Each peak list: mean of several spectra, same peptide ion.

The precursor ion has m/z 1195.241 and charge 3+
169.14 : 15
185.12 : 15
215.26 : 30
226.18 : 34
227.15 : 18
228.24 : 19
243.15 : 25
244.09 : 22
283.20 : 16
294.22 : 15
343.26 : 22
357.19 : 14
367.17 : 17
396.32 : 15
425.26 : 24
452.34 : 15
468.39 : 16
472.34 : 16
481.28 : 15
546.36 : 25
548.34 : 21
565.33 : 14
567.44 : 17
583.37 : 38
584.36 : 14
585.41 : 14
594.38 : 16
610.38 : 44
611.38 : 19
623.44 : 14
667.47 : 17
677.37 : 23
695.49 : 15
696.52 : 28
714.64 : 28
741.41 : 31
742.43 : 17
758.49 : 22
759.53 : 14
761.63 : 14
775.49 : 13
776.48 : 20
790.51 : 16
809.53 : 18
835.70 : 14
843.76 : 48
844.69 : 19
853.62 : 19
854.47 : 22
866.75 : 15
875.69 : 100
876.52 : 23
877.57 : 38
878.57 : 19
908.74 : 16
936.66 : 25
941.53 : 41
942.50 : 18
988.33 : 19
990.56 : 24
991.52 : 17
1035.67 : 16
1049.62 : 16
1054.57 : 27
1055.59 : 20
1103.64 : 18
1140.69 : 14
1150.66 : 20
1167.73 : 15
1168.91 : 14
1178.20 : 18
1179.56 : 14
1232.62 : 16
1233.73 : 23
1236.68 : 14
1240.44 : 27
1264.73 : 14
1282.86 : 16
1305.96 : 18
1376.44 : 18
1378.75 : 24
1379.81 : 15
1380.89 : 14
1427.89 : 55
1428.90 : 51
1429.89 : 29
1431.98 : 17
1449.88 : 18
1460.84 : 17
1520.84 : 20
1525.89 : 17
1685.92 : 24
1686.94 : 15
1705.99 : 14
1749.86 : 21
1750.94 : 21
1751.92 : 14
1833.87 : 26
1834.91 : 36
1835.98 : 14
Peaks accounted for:
294.22 y2 +M[+15.9949]K
425.26 y3 +M
610.38 y5 +GQ
741.41 y6 +M
854.47 y7 +L
941.53 y8 +S
1054.57 y9 +L
1167.73 y10 +I
1525.89 y14
875.69 y16^2 +PQ
1103.64 y21^2
243.15 b2 +EI
585.41 b5 +VQD
1035.67 b9
1150.66 b10 +D
1378.75 b12 +LD
1449.88 b13 +A
1520.84 b14 +A
1705.99 b16 +NA
853.62 b16^2
1833.87 b17 +Q
452.34 b4-18
908.74 b17-18^2
1049.62 b20-18^2
215.26 a2
611.38 y5 13C
742.43 y6 13C
942.50 y8 13C
1055.59 y9 13C
1168.91 y10 13C
1379.81 b12 13C
1834.91 b17 13C
First choice: EIVQDVTLHDLDAANAQPQGGQ[+0.9840]DILSLMGQMM[+15.9949]K 50% or EIVQDVTLHDLDAANAQ[+0.9840]PQGGQDILSLMGQMM[+15.9949]K 25% or EIVQDVTLHDLDAANAQPQ[+0.9840]GGQDILSLMGQMM[+15.9949]K 15% or EIVQDVTLHDLDAAN[+0.9840]AQPQGGQDILSLMGQMM[+15.9949]K 10%

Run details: The sample material stems from Zea mays. Fragmented by HCD. Expect fragment mass errors of up to 0.5 m/z.